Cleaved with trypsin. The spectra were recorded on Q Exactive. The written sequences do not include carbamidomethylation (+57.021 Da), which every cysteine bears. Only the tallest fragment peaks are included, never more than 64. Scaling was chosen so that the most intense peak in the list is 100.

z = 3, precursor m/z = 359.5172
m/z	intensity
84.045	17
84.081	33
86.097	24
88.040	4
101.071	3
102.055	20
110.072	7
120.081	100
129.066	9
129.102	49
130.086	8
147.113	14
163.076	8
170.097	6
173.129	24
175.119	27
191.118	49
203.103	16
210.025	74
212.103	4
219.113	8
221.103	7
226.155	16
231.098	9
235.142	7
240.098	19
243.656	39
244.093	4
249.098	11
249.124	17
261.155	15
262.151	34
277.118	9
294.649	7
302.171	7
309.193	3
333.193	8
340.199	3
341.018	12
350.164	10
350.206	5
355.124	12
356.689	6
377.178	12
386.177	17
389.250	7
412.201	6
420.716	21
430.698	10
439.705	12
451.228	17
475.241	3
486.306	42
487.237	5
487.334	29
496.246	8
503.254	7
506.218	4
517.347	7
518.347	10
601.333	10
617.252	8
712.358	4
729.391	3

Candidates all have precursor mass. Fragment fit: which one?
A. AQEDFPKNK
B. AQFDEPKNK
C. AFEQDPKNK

AFEQDPKNK (C). Matched ions (b and y): 6 for A, 6 for B and 9 for C.

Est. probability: 99%
Labelled peaks: 84.045 (E-H2O immonium), 84.081 (K-NH3 immonium), 88.040 (D immonium), 101.071 (Q immonium), 102.055 (E immonium), 120.081 (F immonium), 129.102 (y1-H2O), 130.086 (y1-NH3), 147.113 (y1), 191.118 (a2), 219.113 (b2), 235.142 (y4-NH3²⁺), 243.656 (y4²⁺), 261.155 (y2), 340.199 (internal PKN), 356.689 (y6-NH3²⁺), 389.250 (y3), 420.716 (y7-H2O²⁺), 486.306 (y4), 503.254 (y8²⁺), 601.333 (y5), 712.358 (y6-NH3), 729.391 (y6)